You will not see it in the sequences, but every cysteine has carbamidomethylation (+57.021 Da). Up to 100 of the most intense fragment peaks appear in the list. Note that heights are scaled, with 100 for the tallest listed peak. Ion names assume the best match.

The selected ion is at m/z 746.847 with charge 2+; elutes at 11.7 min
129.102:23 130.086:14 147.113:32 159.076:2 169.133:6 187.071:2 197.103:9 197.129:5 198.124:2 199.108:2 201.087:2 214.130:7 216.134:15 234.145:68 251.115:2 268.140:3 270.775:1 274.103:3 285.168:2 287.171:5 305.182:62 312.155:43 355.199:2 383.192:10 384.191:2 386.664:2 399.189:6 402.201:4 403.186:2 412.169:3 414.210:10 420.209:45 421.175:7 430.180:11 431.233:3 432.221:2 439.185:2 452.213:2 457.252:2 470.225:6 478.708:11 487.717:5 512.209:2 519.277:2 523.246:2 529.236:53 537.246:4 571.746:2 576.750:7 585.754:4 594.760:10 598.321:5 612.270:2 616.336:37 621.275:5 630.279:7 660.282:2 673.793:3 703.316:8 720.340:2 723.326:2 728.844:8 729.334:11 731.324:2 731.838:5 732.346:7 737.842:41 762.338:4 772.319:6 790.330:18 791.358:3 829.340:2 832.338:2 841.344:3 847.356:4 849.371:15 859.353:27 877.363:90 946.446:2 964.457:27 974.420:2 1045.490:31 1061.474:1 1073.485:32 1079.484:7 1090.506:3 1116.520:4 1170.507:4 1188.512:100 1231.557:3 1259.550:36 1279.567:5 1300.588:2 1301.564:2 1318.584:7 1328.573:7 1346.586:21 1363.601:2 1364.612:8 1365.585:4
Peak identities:
| m/z | ion |
|---|---|
| 147.113 | y1+ |
| 234.145 | y2+ |
| 305.182 | y3+ |
| 420.209 | y4+ |
| 519.277 | y5+ |
| 964.457 | y10+ |
| 1079.484 | y11+ |
| 1279.567 | y13+ |
| 214.130 | b2+ |
| 285.168 | b3+ |
| 414.210 | b4+ |
| 529.236 | b5+ |
| 790.330 | b8+ |
| 877.363 | b9+ |
| 439.185 | b9++ |
| 974.420 | b10+ |
| 487.717 | b10++ |
| 1073.485 | b11+ |
| 537.246 | b11++ |
| 1188.512 | b12+ |
| 594.760 | b12++ |
| 1259.550 | b13+ |
| 630.279 | b13++ |
| 1346.586 | b14+ |
| 673.793 | b14++ |
| 129.102 | y1-H2O+ |
| 130.086 | y1-NH3+ |
| 216.134 | y2-H2O+ |
| 287.171 | y3-H2O+ |
| 402.201 | y4-H2O+ |
| 403.186 | y4-NH3+ |
| 598.321 | y6-H2O+ |
| 946.446 | y10-H2O+ |
| 1061.474 | y11-H2O+ |
| 197.103 | b2-NH3+ |
| 268.140 | b3-NH3+ |
| 512.209 | b5-NH3+ |
| 772.319 | b8-H2O+ |
| 386.664 | b8-H2O++ |
| 859.353 | b9-H2O+ |
| 430.180 | b9-H2O++ |
| 478.708 | b10-H2O++ |
| 1170.507 | b12-H2O+ |
| 585.754 | b12-H2O++ |
| 621.275 | b13-H2O++ |
| 1328.573 | b14-H2O+ |
| 762.338 | a8+ |
| 849.371 | a9+ |
| 1045.490 | a11+ |
| 1231.557 | a13+ |
| 1318.584 | a14+ |
| 737.842 | prec-H2O++ |
| 159.076 | internal AS |
| 169.133 | internal PV-CO |
| 187.071 | internal DA |
| 197.129 | internal PV |
| 201.087 | internal AE |
| 274.103 | internal DAS |
| 312.155 | internal PVD |
| 383.192 | internal PVDA |
| 399.189 | internal SPVD |
| 470.225 | internal PVDAS |
ID: GRAEDSSSSPVDASK [0.99]
Modified residues: none
Chemical formula: C58H97N19O27
Intensity explained: 86%
Cleavages seen: 11 of 14

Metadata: How were the ions fragmented? By HCD. The sample consists of synthetic peptides.